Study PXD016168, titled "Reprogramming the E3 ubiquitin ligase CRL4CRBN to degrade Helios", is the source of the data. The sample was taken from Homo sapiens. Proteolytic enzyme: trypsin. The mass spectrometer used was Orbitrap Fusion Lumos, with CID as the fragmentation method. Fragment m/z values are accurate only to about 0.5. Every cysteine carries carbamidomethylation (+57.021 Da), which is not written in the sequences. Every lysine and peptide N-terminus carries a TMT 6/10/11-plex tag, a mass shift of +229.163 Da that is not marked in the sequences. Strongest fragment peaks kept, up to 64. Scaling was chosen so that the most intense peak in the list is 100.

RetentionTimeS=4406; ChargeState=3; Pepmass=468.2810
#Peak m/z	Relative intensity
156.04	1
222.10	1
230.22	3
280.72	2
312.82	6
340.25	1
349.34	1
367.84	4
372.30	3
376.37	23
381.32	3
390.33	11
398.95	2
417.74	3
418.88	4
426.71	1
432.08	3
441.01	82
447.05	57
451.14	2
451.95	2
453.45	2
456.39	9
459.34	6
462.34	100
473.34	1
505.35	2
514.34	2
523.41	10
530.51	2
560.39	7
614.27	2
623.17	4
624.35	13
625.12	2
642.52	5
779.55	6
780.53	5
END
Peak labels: y1 = 376.37, y2 = 523.41, y3 = 624.35, y3++ = 312.82, b2 = 456.39, b3 = 642.52, b4 = 779.55, b4++ = 390.33, b5++ = 441.01, b6++ = 514.34, y4-H2O++ = 372.30, parent-H2O+++ = 462.34
Putative peptide: ILWHTM(ox)K - confident, 99%
PTMs: oxidation on M6; Molecular formula: C60[13C]8H109N13[15N]2O14S; Precursor mass error: +0.2 ppm; Matched intensity: 69%; Bond coverage: 5 of 6; Measured neutral mass: 1401.821 Da; Order not shown by the fragments: I1-L2